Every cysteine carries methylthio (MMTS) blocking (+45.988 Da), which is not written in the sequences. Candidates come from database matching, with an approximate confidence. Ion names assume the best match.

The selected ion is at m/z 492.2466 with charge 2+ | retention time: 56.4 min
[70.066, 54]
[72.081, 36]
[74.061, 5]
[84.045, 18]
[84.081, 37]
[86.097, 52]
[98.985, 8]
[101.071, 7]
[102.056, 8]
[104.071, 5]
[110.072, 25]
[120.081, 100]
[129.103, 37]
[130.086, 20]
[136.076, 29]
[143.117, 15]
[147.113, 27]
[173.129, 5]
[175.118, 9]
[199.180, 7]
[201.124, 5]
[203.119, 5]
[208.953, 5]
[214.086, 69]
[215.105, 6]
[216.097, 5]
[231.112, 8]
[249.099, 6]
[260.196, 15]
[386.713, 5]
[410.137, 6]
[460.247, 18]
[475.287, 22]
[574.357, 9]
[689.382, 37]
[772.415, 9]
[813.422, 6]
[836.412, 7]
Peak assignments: y1+ (147.113); y2+ (260.196); y4+ (475.287); y5+ (574.357); y6+ (689.382); y7+ (836.412); b3+ (410.137); y1-H2O+ (129.103); y1-NH3+ (130.086); y7-CH4SO+ (772.415); b2-CH4SO+ (231.112); p-CH4SO++ (460.247); internal SQ (216.097); immonium V (72.081); immonium Q-NH3 (84.045); immonium K-NH3 (84.081); immonium L/I (86.097); immonium Q (101.071); immonium F (120.081)
Candidate: FM[Oxidation]DVSQLK (confidence 0.99)
Modified residues: oxidation on M2 | Explained intensity: 63% | Bonds covered: 6 of 7 | Protein match: Zinc finger and BTB domain-containing protein 24 (ZBTB24, O43167) | Position in protein: 415-422 | Measured neutral mass: 982.479 Da

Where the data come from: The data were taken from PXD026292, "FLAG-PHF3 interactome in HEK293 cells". This sample is of Homo sapiens origin. The study identifies PHF3 as a reader of the phosphorylated RNA polymerase II C-terminal domain and a regulator of transcription and mRNA stability. This dataset maps the PHF3 interactome: FLAG-tagged PHF3 was transiently expressed in HEK293T cells and immunoprecipitated with anti-FLAG beads, with empty-vector immunoprecipitations as controls, across several independent experiments. Experimental condition: strain: HEK293T; material: cells (anti-FLAG immunoprecipitate); time: 48 h after transfection; extract: glycine eluate, trypsin digest. The protease here was trypsin. The fragmentation method was HCD, and the measurements were made on Q Exactive.